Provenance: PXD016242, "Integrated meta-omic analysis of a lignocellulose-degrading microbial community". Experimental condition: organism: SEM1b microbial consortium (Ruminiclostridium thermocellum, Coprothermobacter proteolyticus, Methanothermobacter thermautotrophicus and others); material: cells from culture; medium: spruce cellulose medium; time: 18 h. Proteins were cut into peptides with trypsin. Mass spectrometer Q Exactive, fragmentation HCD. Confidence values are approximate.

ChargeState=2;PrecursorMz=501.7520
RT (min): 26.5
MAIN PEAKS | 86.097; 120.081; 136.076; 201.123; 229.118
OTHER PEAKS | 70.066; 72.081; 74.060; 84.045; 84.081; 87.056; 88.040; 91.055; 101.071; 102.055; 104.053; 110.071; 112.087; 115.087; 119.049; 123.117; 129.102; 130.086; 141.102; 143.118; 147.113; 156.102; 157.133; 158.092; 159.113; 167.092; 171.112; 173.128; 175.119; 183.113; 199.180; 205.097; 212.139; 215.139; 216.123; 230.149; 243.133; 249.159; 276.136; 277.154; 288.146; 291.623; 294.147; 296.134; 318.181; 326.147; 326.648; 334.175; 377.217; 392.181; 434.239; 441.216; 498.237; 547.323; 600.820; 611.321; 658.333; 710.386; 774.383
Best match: DLYLGFM(ox)K
P(correct): 0.99
Molecular formula: C47H71N9O13S | Calculated monoisotopic mass: 1001.4892 Da | Share of listed intensity explained: 77% | Backbone bonds with an ion: 6 of 7 | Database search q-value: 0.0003 | Protein match: TolC family protein (Cthe_1765, A3DGA7) | Position in protein: 128-135 | Taxon: Acetivibrio thermocellus
Labelled peaks: 201.12 [a2], 136.08 [imm(Y)], 86.10 [imm(L/I)], 120.08 [imm(F)], 229.12 [b2], 129.10 [y1-18], 498.24 [y4], 84.08 [imm(K-17)], 434.24 [y4-64], 710.39 [y6-64], 147.11 [y1], 547.32 [y5-64], 249.16 [internal-LY-28], 611.32 [y5], 294.15 [y2], 774.38 [y6], 230.15 [y2-64], 130.09 [y1-17], 143.12 [internal-LG-28], 88.04 [a1], 277.15 [internal-LY], 392.18 [b3], 377.22 [y3-64], 318.18 [internal-LGF], 205.10 [internal-GF], 441.22 [y3], 334.18 [internal-YLG], 171.11 [internal-LG], 276.14 [y2-18], 104.05 [imm(M)]